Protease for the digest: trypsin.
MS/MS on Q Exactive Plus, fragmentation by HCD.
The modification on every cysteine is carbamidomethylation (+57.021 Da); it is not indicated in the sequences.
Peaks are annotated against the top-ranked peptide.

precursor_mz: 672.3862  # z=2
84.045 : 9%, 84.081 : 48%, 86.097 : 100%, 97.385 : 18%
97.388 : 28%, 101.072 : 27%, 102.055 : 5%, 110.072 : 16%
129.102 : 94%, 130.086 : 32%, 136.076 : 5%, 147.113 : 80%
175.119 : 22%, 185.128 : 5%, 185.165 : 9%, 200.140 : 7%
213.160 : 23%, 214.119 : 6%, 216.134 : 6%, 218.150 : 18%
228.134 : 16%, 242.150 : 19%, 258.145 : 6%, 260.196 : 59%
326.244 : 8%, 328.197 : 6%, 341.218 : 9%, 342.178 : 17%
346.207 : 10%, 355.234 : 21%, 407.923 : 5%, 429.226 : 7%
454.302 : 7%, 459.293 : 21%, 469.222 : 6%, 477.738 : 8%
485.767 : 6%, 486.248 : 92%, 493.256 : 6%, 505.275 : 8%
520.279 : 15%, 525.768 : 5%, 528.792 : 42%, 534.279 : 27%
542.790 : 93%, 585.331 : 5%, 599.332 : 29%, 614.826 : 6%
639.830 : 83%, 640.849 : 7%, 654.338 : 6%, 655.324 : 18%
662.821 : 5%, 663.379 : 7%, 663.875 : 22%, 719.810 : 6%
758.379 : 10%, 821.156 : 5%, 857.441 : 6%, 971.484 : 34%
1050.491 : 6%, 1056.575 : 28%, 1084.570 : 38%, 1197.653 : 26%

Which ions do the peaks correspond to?
147.113 y1, 260.196 y2, 216.134 b2, 758.379 b6, 857.441 b7, 429.226 b7^2, 971.484 b8, 486.248 b8^2, 1084.570 b9, 542.790 b9^2, 1197.653 b10, 599.332 b10^2, 129.102 y1-H2O, 130.086 y1-NH3, 477.738 b8-NH3^2, 534.279 b9-NH3^2, 1056.575 a9, 663.379 precursor-H2O^2, 663.875 precursor-NH3^2, 200.140 int NI-CO, 214.119 int VN, 228.134 int NI, 341.218 int NIL, 84.045 Imm-E-H2O, 84.081 Imm-K-NH3, 86.097 Imm-L/I, 101.072 Imm-Q, 102.055 Imm-E

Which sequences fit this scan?
SKREQEVNILK - 98%

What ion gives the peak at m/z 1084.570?
It is b9 at m/z 1084.570: the first 9 residues (SKREQEVNI), charge 1+.

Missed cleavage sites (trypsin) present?
Cleavage did not occur after K2 and R3; the total is 2.

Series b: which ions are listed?
b2, b6, b7, b8, b9 and b10.